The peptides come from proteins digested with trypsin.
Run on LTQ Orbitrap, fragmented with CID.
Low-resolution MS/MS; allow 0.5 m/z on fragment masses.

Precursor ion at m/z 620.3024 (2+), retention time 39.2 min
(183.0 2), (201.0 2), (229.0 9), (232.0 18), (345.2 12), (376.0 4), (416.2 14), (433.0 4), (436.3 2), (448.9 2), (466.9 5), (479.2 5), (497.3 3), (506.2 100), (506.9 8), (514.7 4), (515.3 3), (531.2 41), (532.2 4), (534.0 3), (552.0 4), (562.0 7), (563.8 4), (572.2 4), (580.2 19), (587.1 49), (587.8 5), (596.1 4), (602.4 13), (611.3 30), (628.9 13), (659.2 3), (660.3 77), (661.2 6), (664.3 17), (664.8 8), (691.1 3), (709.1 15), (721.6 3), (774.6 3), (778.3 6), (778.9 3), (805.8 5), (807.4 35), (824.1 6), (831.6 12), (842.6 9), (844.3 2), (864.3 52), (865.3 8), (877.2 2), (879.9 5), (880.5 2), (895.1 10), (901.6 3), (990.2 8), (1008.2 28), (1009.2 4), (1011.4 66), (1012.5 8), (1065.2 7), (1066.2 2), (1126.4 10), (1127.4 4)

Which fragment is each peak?
232.0  y2 +GR
345.2  y3 +L
416.2  y4 +A
531.2  y5 +D
660.3  y6 +E
807.4  y7 +F
864.3  y8 +G
1011.4  y9 +F
506.2  y9++
1126.4  y10 +D
563.8  y10++
229.0  b2 +ID
376.0  b3 +F
580.2  b5 +GF
709.1  b6 +E
824.1  b7 +D
691.1  b6-H2O
201.0  a2
611.3  prec-H2O++
532.2  y5 isotope
661.2  y6 isotope
865.3  y8 isotope
1012.5  y9 isotope
1127.4  y10 isotope

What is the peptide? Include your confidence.
IDFGFEDALGR
ID confidence: high, 99%

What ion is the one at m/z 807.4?
The peak at m/z 807.4 comes from y7, that is, the last 7 residues (FEDALGR), charge 1+.

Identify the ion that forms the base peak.
m/z 506.2 is identified as y9++, representing the last 9 residues (FGFEDALGR), charge 2+.